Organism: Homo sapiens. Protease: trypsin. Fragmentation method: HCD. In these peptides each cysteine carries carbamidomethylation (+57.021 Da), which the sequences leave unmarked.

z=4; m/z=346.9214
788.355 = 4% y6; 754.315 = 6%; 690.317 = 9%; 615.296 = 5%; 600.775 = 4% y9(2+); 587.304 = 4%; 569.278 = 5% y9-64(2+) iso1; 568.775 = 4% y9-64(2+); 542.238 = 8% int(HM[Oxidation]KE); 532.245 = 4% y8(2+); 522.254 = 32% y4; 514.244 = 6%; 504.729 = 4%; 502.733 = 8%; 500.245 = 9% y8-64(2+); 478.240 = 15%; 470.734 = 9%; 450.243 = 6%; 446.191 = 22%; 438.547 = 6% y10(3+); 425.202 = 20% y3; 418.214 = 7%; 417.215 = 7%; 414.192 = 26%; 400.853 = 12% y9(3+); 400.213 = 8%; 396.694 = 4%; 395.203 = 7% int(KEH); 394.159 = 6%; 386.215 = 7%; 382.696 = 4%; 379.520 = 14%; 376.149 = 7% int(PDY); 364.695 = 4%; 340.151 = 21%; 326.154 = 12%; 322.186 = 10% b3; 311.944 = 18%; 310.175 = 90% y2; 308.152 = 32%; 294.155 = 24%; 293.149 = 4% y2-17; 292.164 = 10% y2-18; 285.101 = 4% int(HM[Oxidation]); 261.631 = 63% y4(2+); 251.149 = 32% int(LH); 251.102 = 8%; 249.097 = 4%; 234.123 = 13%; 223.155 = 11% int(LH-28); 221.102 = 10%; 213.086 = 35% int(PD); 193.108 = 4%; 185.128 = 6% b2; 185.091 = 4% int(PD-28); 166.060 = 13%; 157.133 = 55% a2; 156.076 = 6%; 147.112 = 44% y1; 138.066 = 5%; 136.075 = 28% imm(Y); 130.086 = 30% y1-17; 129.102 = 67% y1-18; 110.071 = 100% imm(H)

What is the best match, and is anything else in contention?
ALHM[Oxidation]KEHPDYK (prob. 99%)